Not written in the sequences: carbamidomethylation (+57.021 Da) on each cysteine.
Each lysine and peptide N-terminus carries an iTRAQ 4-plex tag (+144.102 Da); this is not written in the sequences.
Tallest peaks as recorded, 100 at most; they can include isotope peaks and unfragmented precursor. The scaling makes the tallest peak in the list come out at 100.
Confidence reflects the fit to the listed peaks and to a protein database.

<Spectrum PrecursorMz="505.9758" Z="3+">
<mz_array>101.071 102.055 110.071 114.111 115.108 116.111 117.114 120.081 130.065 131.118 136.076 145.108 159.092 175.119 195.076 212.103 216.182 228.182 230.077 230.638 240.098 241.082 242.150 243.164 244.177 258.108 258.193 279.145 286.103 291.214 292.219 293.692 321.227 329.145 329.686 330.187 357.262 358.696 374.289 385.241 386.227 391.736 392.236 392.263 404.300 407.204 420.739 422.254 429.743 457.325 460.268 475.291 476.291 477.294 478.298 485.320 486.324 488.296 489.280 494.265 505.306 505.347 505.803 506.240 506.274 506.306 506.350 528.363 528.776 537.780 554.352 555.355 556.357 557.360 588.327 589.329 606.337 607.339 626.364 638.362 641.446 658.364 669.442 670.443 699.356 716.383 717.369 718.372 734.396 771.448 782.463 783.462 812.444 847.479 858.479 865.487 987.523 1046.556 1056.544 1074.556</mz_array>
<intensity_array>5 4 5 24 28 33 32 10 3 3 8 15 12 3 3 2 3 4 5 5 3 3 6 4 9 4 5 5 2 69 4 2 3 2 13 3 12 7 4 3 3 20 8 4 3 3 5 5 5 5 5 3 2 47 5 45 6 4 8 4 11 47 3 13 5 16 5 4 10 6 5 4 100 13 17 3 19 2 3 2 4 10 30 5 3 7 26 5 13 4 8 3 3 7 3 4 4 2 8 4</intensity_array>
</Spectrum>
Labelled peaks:
- y1, 291.214
- y2, 477.294
- y3, 606.337
- y4, 734.396
- y5, 847.479
- b1, 244.177
- b2, 357.262
- b3, 485.320
- b4, 556.357
- b5, 669.442
- y2-NH3, 460.268
- y2-NH3²⁺, 230.638
- y3-H2O, 588.327
- y4-H2O, 716.383
- y4-NH3, 717.369
- y4-H2O²⁺, 358.696
- a1, 216.182
- a3, 457.325
- a4, 528.363
- a5, 641.446
- int(QE-H2O), 240.098
- int(IQ), 242.150
- int(QE), 258.108
- imm Q, 101.071
- imm E, 102.055
- imm W, 159.092
- intact tag, 145.108
- tag reporter, 114.111
- tag reporter, 115.108
- tag reporter, 116.111
- tag reporter, 117.114
- y1+i, 292.219
- y2+i, 478.298
- b3+i, 486.324
- b4+i, 557.360
- y3-H2O+i, 589.329
- y3+i, 607.339
- b5+i, 670.443
- y4-NH3+i, 718.372
Call: VIQAIIQEWK (99%)
Share of listed intensity explained: 64%; Organism: Mus musculus; Measured neutral mass: 1514.906 Da; Order not fixed by the main ion series: none

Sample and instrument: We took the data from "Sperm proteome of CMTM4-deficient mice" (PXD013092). Sample species: Mus musculus. Conditions of this sample: material: sperm; itraq mix: Cmtm4 knockout and wild type. The proteins had been digested by trypsin. The data come from Q Exactive.